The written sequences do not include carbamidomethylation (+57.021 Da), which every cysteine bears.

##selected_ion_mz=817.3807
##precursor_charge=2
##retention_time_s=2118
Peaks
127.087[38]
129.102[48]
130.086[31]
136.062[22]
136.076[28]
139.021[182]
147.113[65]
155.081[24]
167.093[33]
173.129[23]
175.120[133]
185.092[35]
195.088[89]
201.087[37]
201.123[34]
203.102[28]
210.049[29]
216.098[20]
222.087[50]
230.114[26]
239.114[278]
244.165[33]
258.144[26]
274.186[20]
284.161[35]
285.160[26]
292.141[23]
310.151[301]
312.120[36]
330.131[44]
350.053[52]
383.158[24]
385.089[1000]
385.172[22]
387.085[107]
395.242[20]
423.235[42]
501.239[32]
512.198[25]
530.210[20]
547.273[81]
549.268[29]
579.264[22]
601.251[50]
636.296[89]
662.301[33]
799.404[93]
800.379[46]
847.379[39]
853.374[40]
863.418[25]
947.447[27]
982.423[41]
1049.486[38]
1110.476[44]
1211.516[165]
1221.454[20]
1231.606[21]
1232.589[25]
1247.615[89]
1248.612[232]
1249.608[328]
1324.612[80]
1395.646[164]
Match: THAITQETDTETMR (secure, 99%)
Molecular formula: C65H108N20O27S; Precursor mass error: +3.4 ppm; Bonds covered: 7 of 13; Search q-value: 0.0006; Protein match: Intermediate filament protein ifa-1 (ifa-1, P90901); Residues: 434-447; Taxon: Caenorhabditis elegans; Measured neutral mass: 1632.747 Da; Order not shown by the fragments: T1-H2, T8-M13
Matched peaks: y1 (175.120), b2 (239.114), b3-H2O (292.141), b3 (310.151), a4 (395.242), b4 (423.235), y7 (853.374), y8 (982.423), y9 (1110.476), y10 (1211.516), y11 (1324.612), y12 (1395.646)

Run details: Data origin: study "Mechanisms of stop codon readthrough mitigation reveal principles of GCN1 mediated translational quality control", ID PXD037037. The study's record names Caenorhabditis elegans and Homo sapiens. Digestion enzyme: trypsin. The instrument in this experiment was Q Exactive HF; ions were fragmented by HCD.